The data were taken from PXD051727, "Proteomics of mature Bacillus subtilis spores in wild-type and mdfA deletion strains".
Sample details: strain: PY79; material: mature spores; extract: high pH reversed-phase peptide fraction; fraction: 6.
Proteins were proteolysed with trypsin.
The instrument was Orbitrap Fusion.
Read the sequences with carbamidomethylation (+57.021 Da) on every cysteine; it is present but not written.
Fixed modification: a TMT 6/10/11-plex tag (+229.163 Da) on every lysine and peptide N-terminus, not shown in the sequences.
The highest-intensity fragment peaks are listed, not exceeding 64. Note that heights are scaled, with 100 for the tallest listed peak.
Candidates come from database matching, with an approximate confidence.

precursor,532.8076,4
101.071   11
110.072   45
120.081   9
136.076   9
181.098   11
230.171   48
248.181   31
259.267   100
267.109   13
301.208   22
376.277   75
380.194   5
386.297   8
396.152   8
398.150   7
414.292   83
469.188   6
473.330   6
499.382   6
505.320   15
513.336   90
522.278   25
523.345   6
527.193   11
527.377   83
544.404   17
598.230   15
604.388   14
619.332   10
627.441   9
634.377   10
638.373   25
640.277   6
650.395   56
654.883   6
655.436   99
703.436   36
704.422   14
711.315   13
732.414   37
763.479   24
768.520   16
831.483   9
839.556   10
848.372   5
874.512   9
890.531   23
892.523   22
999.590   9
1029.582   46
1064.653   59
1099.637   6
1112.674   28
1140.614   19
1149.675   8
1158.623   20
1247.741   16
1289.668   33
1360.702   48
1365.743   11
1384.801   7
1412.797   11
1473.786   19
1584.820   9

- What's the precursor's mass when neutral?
  2127.201 Da = 4 × (m/z − 1.00728).

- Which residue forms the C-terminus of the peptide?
  Lysine, K.

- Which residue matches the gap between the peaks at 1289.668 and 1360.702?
  Subtraction gives 71.034, which matches the residue mass of alanine (A) (71.037).

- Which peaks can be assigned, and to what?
  376.277 is y1, 513.336 is y2, 650.395 is y3, 763.479 is y4, 892.523 is y5, 1029.582 is y6, 1158.623 is y7, 1289.668 is y8, 1360.702 is y9, 1473.786 is y10, 301.208 is b1, 414.292 is b2, 527.377 is b3, 655.436 is b4, 768.520 is b5, 839.556 is b6, 1099.637 is b8, 1365.743 is b10, 874.512 is y5-H2O, 1140.614 is y7-H2O, 1584.820 is y11-NH3, 386.297 is a2, 499.382 is a3, 627.441 is a4, 267.109 is internal EH, 380.194 is internal HEI, 396.152 is internal EHE, 398.150 is internal MEH, 469.188 is internal AMEH, 527.193 is internal MEHE, 101.071 is imm Q, 110.072 is imm H, 230.171 is intact tag

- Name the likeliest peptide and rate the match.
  {"ALLQLAMEHEIHHK": "99%"}

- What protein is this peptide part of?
  Uncharacterized protein YjoA (yjoA, O34334), residues 119 to 132.

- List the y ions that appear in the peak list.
  y1, y2, y3, y4, y5, y6, y7, y8, y9 and y10.